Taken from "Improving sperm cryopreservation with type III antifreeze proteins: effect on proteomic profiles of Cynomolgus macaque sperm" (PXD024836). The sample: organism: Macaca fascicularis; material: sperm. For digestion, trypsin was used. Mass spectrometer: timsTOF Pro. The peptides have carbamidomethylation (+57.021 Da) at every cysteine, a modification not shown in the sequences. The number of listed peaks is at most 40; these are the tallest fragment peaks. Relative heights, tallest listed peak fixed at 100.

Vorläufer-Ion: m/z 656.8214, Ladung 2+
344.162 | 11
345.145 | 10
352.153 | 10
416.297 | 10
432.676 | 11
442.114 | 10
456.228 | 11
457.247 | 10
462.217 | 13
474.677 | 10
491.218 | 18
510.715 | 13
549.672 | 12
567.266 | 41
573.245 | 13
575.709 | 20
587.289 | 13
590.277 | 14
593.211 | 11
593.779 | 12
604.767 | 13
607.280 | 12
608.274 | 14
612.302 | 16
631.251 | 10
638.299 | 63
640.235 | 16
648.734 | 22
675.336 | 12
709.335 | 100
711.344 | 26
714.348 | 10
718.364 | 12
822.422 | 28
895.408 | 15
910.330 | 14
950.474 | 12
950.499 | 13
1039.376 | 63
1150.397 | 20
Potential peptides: {"FSQQLAAGGMFR": 0.90}
Chemical formula: C58H89N17O16S
Calculated monoisotopic mass: 1311.6394 Da
Intensity explained: 36%
Backbone bonds with an ion: 5 of 11
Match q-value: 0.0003
Observed mass: 1311.628 Da
Stretches of unproven order: F1-Q3, G8-R12
Interpreted peaks:
y5: 567.27
y6: 638.30
y7: 709.34
y8: 822.42
y9: 950.47
b4: 491.22
b6: 675.34